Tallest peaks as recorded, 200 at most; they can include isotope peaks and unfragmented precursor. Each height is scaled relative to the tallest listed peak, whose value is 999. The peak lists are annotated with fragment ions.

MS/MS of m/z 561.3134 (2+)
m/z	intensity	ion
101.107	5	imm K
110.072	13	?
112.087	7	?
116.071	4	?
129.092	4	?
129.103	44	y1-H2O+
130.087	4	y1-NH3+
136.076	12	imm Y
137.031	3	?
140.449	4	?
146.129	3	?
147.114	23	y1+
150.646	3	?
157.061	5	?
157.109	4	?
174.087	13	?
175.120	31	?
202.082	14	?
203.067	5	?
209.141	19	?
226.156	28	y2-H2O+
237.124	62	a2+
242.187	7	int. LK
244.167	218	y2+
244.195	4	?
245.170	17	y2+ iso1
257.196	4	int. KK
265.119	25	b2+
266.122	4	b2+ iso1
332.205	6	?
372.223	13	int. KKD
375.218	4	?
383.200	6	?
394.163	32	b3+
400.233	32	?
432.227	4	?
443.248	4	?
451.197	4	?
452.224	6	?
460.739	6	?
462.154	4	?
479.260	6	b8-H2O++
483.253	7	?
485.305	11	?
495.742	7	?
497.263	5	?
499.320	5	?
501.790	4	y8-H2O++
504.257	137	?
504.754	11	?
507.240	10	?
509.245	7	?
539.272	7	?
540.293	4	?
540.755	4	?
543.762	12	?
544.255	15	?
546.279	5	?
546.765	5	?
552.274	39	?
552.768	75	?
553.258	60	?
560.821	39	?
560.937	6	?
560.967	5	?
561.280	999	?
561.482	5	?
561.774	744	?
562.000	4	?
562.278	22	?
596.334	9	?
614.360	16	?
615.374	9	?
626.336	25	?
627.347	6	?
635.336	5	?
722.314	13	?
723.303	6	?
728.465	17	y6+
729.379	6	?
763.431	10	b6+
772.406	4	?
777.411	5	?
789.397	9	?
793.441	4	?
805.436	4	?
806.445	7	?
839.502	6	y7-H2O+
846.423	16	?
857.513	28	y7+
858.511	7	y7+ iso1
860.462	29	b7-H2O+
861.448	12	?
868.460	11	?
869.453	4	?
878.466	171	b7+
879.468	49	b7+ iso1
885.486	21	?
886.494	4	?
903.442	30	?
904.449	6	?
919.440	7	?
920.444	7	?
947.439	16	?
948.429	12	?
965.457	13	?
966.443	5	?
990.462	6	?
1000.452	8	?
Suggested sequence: TYELKKDPK, 90%
Modifications: none
Molecular formula: C51H84N12O16
Precursor error: -0.5 ppm
Share of listed intensity explained: 23%
Bonds covered: 5 of 8
Source protein: Cysteine synthase (DEACI_0293, A0A8S0X182)
Protein positions: 169-177
Organism: Acididesulfobacillus acetoxydans
Observed mass: 1120.612 Da
Order not shown by the fragments: T1-Y2, L4-K6

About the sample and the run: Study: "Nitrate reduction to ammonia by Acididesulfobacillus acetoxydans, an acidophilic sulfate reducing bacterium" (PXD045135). The sample was taken from Acididesulfobacillus acetoxydans. Proteolytic enzyme: trypsin. Fragment spectra were generated by HCD and measured on Orbitrap Exploris 480.